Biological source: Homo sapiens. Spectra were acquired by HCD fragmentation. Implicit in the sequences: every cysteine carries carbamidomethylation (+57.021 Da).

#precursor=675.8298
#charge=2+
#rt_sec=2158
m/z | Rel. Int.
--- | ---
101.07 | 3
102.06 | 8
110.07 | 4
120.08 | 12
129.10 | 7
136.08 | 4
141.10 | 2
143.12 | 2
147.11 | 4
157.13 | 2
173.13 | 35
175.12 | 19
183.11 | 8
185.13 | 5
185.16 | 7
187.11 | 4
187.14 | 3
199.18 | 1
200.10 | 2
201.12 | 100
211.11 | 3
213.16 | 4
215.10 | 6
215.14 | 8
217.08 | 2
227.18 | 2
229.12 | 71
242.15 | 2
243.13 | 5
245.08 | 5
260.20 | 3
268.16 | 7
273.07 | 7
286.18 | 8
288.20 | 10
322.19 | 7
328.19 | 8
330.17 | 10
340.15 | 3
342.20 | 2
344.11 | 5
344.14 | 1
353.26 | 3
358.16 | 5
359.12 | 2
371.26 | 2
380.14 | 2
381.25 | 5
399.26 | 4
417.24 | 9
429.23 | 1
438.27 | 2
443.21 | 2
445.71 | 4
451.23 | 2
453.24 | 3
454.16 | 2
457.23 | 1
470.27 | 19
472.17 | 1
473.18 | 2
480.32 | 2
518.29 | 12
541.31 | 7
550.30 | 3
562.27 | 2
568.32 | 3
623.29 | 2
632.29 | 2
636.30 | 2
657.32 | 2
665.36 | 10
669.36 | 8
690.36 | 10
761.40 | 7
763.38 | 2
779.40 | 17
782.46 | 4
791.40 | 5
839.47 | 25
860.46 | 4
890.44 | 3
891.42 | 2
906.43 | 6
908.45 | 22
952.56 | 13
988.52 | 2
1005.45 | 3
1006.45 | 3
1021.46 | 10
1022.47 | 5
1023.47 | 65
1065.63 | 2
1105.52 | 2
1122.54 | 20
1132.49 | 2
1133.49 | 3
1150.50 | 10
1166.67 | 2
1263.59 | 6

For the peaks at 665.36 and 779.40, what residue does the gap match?
A difference of 114.04 is observed; it matches asparagine (N), residue mass 114.04.

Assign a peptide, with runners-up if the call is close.
DLVDENFTELR (confidence 0.99)

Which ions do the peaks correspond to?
[(102.06, "Imm-E"), (120.08, "Imm-F"), (175.12, "y1"), (185.16, "LV-28 internal"), (187.11, "VD-28 internal"), (201.12, "a2"), (211.11, "b2-18"), (213.16, "LV internal"), (215.10, "VD internal"), (215.14, "EL-28 internal"), (217.08, "DE-28 internal"), (229.12, "b2"), (243.13, "EL internal"), (245.08, "DE internal"), (288.20, "y2"), (328.19, "b3"), (344.14, "VDE internal"), (359.12, "DEN internal"), (417.24, "y3"), (443.21, "b4"), (457.23, "LVDE internal"), (518.29, "y4"), (665.36, "y5"), (761.40, "y6-18"), (779.40, "y6"), (890.44, "y7-18"), (891.42, "y7-17"), (908.45, "y7"), (1006.45, "y8-17"), (1023.47, "y8"), (1105.52, "y9-17"), (1122.54, "y9")]